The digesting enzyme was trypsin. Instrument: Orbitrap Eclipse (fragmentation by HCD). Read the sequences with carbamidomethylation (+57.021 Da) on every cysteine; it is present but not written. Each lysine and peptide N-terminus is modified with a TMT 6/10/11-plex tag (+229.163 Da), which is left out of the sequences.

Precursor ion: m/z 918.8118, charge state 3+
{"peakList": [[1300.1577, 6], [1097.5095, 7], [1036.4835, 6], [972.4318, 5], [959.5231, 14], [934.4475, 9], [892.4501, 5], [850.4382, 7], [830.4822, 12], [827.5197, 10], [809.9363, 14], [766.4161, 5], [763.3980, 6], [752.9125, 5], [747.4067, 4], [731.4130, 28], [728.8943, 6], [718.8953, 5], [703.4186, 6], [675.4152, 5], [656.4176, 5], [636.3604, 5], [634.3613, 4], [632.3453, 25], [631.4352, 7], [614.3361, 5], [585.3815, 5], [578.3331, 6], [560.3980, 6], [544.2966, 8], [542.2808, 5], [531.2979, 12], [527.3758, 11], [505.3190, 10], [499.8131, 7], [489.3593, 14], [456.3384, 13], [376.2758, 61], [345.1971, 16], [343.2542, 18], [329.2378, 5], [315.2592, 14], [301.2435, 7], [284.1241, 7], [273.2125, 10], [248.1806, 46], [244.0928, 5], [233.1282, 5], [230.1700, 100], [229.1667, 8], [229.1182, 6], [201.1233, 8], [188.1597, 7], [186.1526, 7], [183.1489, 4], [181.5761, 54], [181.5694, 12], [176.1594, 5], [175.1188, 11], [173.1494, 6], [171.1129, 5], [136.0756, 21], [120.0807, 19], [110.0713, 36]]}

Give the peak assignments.
y1+ (376.2758), y2+ (505.3190), y3+ (634.3613), y4+ (763.3980), y5+ (892.4501), b1+ (343.2542), b2+ (456.3384), b3+ (585.3815), b8++ (578.3331), b11++ (752.9125), b12++ (809.9363), a1+ (315.2592), F immonium (120.0807), whole tag (230.1700)

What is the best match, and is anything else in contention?
1. LLEDRVAEFTTNLMEEEEK (99%)

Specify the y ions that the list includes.
y1, y2, y3, y4 and y5.

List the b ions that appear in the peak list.
b1, b2, b3, b8, b11 and b12.

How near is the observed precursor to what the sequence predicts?
theoretical_mz=918.8139; error=-2.3 ppm.

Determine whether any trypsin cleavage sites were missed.
The enzyme failed to cut after R5, giving a count of 1.